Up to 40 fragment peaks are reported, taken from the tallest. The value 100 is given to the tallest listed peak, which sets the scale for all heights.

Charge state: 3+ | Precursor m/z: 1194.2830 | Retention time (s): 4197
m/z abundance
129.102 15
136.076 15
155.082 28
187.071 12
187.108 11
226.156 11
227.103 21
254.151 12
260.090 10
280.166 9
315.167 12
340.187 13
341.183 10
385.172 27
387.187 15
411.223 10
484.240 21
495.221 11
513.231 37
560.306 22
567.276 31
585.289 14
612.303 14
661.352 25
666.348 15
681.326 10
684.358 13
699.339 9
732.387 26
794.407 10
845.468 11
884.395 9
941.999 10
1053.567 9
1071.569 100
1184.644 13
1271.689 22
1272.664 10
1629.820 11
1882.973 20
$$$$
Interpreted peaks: 560.306 [y6+] | 661.352 [y7+] | 732.387 [y8+] | 845.468 [y9+] | 1071.569 [y11+] | 1184.644 [y12+] | 1271.689 [y13+] | 1629.820 [y17+] | 1882.973 [y20+] | 941.999 [y20++] | 187.071 [b2+] | 129.102 [y1-H2O+] | 187.108 [y2-NH3+] | 315.167 [y3-H2O+] | 1053.567 [y11-H2O+] | 884.395 [b9-H2O+] | 155.082 [int PG] | 227.103 [int PE] | 254.151 [int VPG] | 260.090 [int SGD] | 340.187 [int LPE] | 341.183 [int PGVS] | 385.172 [int PTGE] | 387.187 [int TGID] | 411.223 [int PEIA] | 484.240 [int PTGEV] | 513.231 [int PGVSGD] | 585.289 [int PTGEVT]
Putative peptide: GEETGIDVTLPTGEVTVPGVSGDVSLPEIATGGLEGK
Match probability: 90%
Mods: none
Monoisotopic mass: 3579.8043 Da
Error: +6.4 ppm
Explained intensity: 78%
Measured neutral mass: 3579.827 Da
Order taken from the database: G1-E2, E3-V17, P18-V20, S21-V24, P27-E28, G32-K37

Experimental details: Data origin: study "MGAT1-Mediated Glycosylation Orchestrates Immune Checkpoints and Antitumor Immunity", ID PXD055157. Species: Homo sapiens. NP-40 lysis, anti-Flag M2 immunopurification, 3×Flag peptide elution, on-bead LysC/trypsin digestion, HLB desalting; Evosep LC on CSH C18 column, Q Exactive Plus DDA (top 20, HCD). Conditions of this sample: strain: MDA-MB-468; material: cell lysate; extract: anti-Flag immunopurification, on-bead digest. Protease for the digest: trypsin. Instrument = Q Exactive Plus; fragmentation = HCD.